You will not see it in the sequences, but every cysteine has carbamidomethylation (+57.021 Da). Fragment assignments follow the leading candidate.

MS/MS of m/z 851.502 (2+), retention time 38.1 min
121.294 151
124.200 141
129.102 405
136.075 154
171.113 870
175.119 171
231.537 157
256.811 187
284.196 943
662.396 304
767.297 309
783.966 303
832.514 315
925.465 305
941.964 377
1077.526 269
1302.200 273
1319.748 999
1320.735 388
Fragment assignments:
- 175.119: y_1 +R
- 662.396: y_6
- 832.514: y_8 +GI
- 1319.748: y_13
- 171.113: b_2 +VA
- 284.196: b_3 +L
Candidate sequences: {"VALVTGSNKGIGFAIVR": "highly likely"}
Mods: none
Calculated mass: 1700.9937 Da
Matched intensity: 51%
Bond coverage: 6 of 16
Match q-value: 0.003
Precursor neutral mass: 1700.989 Da

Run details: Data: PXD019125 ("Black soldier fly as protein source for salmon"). The origin of the sample is Salmo salar. Sample conditions: material: skin mucus; time: 7 weeks of feeding. The enzyme used for digestion was trypsin. How were the spectra acquired? On Q Exactive, using HCD.